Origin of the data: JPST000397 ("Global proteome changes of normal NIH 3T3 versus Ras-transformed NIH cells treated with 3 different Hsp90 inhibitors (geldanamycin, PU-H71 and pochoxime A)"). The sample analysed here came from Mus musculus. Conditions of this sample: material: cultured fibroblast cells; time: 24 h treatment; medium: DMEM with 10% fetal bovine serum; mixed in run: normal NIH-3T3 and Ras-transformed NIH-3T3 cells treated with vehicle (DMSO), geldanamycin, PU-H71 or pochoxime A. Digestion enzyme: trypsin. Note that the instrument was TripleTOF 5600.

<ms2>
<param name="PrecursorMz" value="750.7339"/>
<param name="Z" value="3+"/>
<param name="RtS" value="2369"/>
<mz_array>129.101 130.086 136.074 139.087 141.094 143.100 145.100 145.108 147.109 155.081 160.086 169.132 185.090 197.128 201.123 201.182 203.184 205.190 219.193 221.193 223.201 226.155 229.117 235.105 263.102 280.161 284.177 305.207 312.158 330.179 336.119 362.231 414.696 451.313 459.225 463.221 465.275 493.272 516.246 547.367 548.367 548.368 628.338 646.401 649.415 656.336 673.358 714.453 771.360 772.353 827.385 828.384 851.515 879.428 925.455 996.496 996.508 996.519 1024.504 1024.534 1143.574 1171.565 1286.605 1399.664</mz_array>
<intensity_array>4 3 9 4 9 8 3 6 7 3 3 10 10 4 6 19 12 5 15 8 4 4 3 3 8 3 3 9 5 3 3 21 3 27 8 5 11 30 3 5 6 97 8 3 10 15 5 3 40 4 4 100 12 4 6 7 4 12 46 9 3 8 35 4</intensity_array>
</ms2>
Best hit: [iTRAQ8plex]-GMYDGPVFDLTTTPK[iTRAQ8plex] (high, 99%)
Mass error: -2.9 ppm; Matched intensity: 70%; Backbone bonds with an ion: 12 of 14; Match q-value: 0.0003; Precursor neutral mass: 2249.180 Da; Order taken from the database: P6-V7
Annotated peaks: 451.313: y1, 548.368: y2, 649.415: y3, 851.515: y5, 362.231: b1, 493.272: b2, 656.336: b3, 771.360: b4, 828.384: b5, 1024.504: b7, 1171.565: b8, 1286.605: b9, 1399.664: b10, 465.275: a2, 628.338: a3, 996.508: a7, 1143.574: a8, 155.081: internal GP, 169.132: internal PV-CO, 197.128: internal PV, 201.123: internal DL-CO, 229.117: internal DL, 235.105: internal FD-CO, 263.102: internal FD, 336.119: internal YDG, 459.225: internal PVFD, 136.074: immonium Y